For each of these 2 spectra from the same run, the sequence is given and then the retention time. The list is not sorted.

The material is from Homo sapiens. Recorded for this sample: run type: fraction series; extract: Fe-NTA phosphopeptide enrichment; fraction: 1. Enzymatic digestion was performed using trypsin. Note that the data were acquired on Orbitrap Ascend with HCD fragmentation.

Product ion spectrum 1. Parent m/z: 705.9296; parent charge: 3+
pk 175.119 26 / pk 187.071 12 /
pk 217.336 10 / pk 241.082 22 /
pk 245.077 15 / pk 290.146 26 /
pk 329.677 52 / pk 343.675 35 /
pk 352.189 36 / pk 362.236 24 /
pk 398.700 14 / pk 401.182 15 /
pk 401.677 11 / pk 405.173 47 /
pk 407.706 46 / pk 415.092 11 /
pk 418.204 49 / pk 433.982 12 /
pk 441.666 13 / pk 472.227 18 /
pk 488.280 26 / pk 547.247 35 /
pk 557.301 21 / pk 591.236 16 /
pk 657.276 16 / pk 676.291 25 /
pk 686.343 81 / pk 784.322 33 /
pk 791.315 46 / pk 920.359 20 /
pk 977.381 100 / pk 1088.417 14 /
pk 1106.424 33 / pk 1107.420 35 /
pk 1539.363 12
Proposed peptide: (tmtpro)-GS(ph)GS(ph)EQEGEDEEGGER
Reliability: firm, 99%
Ion assignments: 175.119 (y1), 187.071 (internal-EG), 245.077 (internal-ED), 362.236 (b1), 401.182 (y4-NH3), 418.204 (y4), 488.280 (b3-H3PO4), 547.247 (y5), 676.291 (y6), 784.322 (b5-H3PO4), 791.315 (y7), 920.359 (y8), 977.381 (y9), 1088.417 (y10-H2O), 1106.424 (y10), 1107.420 (y10 M+1)
Eluted at 39.5 min

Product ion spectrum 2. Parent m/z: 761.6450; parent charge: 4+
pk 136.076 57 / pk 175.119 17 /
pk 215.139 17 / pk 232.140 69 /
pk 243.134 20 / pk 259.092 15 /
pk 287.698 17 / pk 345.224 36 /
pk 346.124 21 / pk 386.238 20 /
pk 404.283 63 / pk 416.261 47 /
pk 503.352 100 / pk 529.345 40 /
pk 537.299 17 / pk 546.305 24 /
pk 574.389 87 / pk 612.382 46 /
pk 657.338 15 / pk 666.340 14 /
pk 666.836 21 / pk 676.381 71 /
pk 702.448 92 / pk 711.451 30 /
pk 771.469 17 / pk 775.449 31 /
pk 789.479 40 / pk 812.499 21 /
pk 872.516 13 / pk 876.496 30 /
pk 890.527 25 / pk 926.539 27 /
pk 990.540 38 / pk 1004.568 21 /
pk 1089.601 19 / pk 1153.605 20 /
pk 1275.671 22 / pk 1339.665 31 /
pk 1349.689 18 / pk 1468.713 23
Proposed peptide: (tmtpro)-VVAQSTNSEEIIEGEYNTVM(ox)LAIGR
Reliability: firm, 99%
Ion assignments: 136.076 (imm. Y), 175.119 (y1), 215.139 (internal-EI-CO), 232.140 (y2), 243.134 (internal-EI), 259.092 (internal-EE), 345.224 (y3), 346.124 (internal-SEE), 404.283 (b1), 416.261 (y4), 503.352 (b2), 529.345 (y5), 574.389 (b3), 612.382 (y6-CH4SO), 676.381 (y6), 702.448 (b4), 711.451 (y7-CH4SO), 771.469 (b5-H2O), 775.449 (y7), 789.479 (b5), 812.499 (y8-CH4SO), 872.516 (b6-H2O), 876.496 (y8), 890.527 (b6), 926.539 (y9-CH4SO), 990.540 (y9), 1004.568 (b7), 1089.601 (y10-CH4SO), 1153.605 (y10), 1275.671 (y12-CH4SO), 1339.665 (y12), 1349.689 (b10), 1468.713 (y13)
Eluted at 168.0 min